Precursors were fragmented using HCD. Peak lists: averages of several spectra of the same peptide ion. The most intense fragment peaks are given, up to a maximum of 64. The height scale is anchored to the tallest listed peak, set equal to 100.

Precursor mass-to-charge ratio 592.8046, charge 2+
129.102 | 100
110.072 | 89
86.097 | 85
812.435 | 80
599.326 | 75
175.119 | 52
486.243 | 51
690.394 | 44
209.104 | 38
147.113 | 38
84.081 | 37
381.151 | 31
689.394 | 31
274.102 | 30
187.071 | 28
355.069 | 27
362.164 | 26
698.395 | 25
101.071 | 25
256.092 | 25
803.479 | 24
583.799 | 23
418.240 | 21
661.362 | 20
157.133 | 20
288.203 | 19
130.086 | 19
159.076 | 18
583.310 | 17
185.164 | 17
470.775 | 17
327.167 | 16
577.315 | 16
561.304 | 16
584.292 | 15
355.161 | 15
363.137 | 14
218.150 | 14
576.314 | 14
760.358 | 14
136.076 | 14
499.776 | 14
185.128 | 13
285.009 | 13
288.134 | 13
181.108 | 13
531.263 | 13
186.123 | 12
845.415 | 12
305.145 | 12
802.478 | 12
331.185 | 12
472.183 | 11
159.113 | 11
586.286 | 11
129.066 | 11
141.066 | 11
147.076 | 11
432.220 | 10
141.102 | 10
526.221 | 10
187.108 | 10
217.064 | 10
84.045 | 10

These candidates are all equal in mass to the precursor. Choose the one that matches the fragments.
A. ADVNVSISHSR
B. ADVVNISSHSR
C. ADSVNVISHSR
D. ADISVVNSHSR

C, peptide ADSVNVISHSR. b and y ion matches: 6 for A, 4 for B, 9 for C and 4 for D.

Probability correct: 99%
Assigned peaks: immonium H = 110.072 | immonium L/I = 86.097 | y7+ = 812.435 | y5+ = 599.326 | y1+ = 175.119 | y4+ = 486.243 | b3+ = 274.102 | b2+ = 187.071 | y6+ = 698.395 | b3-H2O+ = 256.092 | prec-H2O++ = 583.799 | a2+ = 159.076 | prec-NH3++ = 584.292 | b4-H2O+ = 355.161 | y9++ = 499.776 | int. SV-CO = 159.113 | b6+ = 586.286 | int. SV = 187.108